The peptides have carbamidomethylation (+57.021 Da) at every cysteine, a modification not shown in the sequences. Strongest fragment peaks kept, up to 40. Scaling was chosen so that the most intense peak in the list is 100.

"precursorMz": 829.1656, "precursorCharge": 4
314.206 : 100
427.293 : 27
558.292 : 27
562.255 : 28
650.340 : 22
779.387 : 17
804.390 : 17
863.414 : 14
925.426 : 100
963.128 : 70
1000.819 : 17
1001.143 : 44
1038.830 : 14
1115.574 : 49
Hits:
1. SLLLLGEGHCFRDQVLEACPTLNKGGEGSR	toss-up
Precursor neutral mass: 3312.633 Da
Marked peaks: 562.255 y6, 804.390 y8, 1115.574 y11, 558.292 y11^2, 863.414 y23^3, 925.426 y25^3, 963.128 y26^3, 1000.819 y27^3, 314.206 b3, 427.293 b4

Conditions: Organism: Pseudomonas putida KT2440. The sample: strain: PaW85 (KT2440 isogenic); material: whole cells; genotype: rluA deletion; medium: M9 glucose + casamino acids; time: mid-log phase. Proteolysis: trypsin. Analysis was carried out on LTQ Orbitrap XL.